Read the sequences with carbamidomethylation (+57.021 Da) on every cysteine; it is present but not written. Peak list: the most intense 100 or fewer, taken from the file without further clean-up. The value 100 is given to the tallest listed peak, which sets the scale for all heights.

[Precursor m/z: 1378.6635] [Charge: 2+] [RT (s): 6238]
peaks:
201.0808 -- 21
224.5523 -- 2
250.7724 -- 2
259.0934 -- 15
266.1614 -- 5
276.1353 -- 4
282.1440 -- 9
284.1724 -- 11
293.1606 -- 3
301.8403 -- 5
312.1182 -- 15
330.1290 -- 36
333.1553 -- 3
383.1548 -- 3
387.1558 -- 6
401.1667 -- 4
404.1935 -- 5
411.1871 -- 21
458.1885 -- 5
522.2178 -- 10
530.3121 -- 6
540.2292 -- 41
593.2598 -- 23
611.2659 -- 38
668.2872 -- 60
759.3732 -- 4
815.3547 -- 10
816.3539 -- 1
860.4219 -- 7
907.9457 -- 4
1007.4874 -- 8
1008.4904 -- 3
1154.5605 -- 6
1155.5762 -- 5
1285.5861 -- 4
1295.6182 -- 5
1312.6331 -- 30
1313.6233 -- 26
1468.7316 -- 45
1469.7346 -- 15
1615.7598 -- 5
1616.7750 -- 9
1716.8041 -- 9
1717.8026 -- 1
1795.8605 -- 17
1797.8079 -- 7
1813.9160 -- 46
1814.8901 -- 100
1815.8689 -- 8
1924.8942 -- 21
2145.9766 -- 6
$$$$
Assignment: (pyro)-QVAEEAGFQPTFGVGTFFTNDFVHK (confidence 0.90)
Modifications: cyclisation to pyroglutamate on the N-terminus; Mass error: +7.5 ppm; Intensity explained: 73%; Bonds covered: 17 of 24; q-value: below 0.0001; From protein: nicotinate phosphoribosyltransferase (SMACR_01330, A0A8S8ZW58); Measured neutral mass: 2755.312 Da; Residues the ladder does not order: Q1-A3, G13-V14, G15-T16, N20-D21, F22-V23, H24-K25
Peak labels: [(284.1724, "y2 +HK"), (530.3121, "y4 +FV"), (759.3732, "y6 +ND"), (860.4219, "y7 +T"), (1007.4874, "y8 +F"), (1154.5605, "y9 +F"), (1312.6331, "y11 +GT"), (1468.7316, "y13 +GV"), (1615.7598, "y14 +F"), (1716.8041, "y15 +T"), (1813.9160, "y16 +P"), (282.1440, "b3 +(pyro)-QVA"), (411.1871, "b4 +E"), (540.2292, "b5 +E"), (611.2659, "b6 +A"), (668.2872, "b7 +G"), (815.3547, "b8 +F"), (266.1614, "y2-H2O"), (1295.6182, "y11-NH3"), (1795.8605, "y16-H2O"), (1924.8942, "y17-NH3"), (522.2178, "b5-H2O"), (593.2598, "b6-H2O"), (259.0934, "int. EE"), (276.1353, "int. FQ"), (312.1182, "int. AEE-H2O"), (330.1290, "int. AEE"), (333.1553, "int. GFQ"), (401.1667, "int. AEEA"), (404.1935, "int. AGFQ"), (816.3539, "b8+i"), (1008.4904, "y8+i"), (1469.7346, "y13+i"), (1616.7750, "y14+i"), (1717.8026, "y15+i")]

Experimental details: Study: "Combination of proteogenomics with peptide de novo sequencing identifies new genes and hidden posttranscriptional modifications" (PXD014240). The specimen is from Sordaria macrospora. Recorded for this sample: strain: R19027 (wild type); genotype: wild type; genome: PRJNA391581; material: mycelium; time: 7 days; medium: BMM liquid medium; method: trypsin digestion, pH 8. Protein cleavage by trypsin.